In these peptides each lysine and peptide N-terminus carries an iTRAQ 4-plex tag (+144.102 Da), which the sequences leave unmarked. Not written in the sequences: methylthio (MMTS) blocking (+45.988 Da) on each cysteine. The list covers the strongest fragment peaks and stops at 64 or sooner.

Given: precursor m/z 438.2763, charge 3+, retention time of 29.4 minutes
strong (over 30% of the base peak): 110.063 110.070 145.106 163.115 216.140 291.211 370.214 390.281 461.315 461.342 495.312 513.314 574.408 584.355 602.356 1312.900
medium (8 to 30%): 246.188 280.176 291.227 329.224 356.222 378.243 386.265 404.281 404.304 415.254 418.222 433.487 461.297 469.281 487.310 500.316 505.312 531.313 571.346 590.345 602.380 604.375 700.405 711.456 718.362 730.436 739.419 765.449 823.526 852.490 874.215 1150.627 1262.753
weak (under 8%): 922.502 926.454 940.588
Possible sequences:
#1 AITTAHLGLK, almost certain, 99%
Modifications: only the fixed ones
Precursor mass error: -3.6 ppm
Observed mass: 1311.807 Da
Peaks accounted for:
* 291.211 = y1
* 110.070 = H immonium
* 461.315 = y3
* 574.408 = y4
* 602.356 = b5
* 513.314 = b4-H2O
* 584.355 = b5-H2O
* 216.140 = b1
* 370.214 = b6++
* 531.313 = b4
* 404.304 = y2
* 739.419 = b6
* 852.490 = b7
* 329.224 = b2
* 711.456 = y5

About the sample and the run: The sample was obtained from Arabidopsis thaliana. The study searched for proteins downstream of the ubiquitin-conjugating enzyme PHO2 in Arabidopsis roots. It used iTRAQ-labelled quantitative membrane proteomics, comparing wild type and the pho2 mutant under two phosphate growth conditions, with SCX-fractionated replicate sets. Root membrane proteins were digested with trypsin, labelled with iTRAQ 4-plex and fractionated by SCX. LC-MS/MS ran on a Waters Q-TOF Premier (replicate 1) or an AB SCIEX TripleTOF 5600 (replicates 2 and 3). Conditions of this sample: material: root; fraction: SCX fraction 48. Protease: trypsin. Instrument of acquisition: TripleTOF 5600.